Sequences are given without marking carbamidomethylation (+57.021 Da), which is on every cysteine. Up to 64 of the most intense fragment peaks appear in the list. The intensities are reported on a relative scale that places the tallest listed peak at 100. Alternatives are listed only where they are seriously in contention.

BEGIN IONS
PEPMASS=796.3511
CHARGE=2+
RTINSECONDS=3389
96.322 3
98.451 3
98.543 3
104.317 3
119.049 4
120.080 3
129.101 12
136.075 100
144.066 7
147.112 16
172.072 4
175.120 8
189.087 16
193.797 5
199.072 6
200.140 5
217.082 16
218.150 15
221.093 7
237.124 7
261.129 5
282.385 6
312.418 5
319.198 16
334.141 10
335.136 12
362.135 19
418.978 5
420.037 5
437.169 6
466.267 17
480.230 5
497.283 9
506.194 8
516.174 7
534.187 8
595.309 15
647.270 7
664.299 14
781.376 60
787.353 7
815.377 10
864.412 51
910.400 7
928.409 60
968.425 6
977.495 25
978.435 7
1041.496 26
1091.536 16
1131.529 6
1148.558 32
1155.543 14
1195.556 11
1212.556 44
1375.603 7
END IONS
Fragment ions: 120.080 = imm(F) | 129.101 = y1-H2O | 136.075 = imm(Y) | 147.112 = y1 | 172.072 = int(GN) | 189.087 = a2 | 199.072 = b2-H2O | 200.140 = y2-H2O | 217.082 = b2 | 218.150 = y2 | 221.093 = int(YG) | 261.129 = int(LM(+15.99)) | 319.198 = y3 | 335.136 = int(YGN) | 362.135 = b3-H2O | 437.169 = b4 | 466.267 = y4 | 534.187 = b5-NH3 | 595.309 = y5 | 647.270 = b6-NH3 | 664.299 = b6 | 781.376 = y7 | 787.353 = prec-H2O^2 | 864.412 = y8-CH4SO | 910.400 = y8-H2O | 928.409 = y8 | 977.495 = y9-CH4SO | 1041.496 = y9 | 1091.536 = y10-CH4SO | 1148.558 = y11-CH4SO | 1155.543 = y10 | 1212.556 = y11 | 1375.603 = y12
Candidate sequences: {"DTYGNLM(+15.99)GEEFTAK": "99%"}
Modified residues: oxidation on M7
Calculated monoisotopic mass: 1590.6872 Da
Intensity explained: 82%
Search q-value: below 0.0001
Protein's organism: Toxoplasma gondii
Neutral mass: 1590.688 Da
Order not fixed by the main ion series: D1-T2, G8-E9

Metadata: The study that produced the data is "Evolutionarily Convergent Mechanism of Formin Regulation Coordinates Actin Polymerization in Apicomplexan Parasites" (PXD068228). Sample origin: Toxoplasma gondii ME49. Sample conditions: strain: ME49; extract: in-gel tryptic digest. enzyme=trypsin. MS/MS acquired on Orbitrap Eclipse.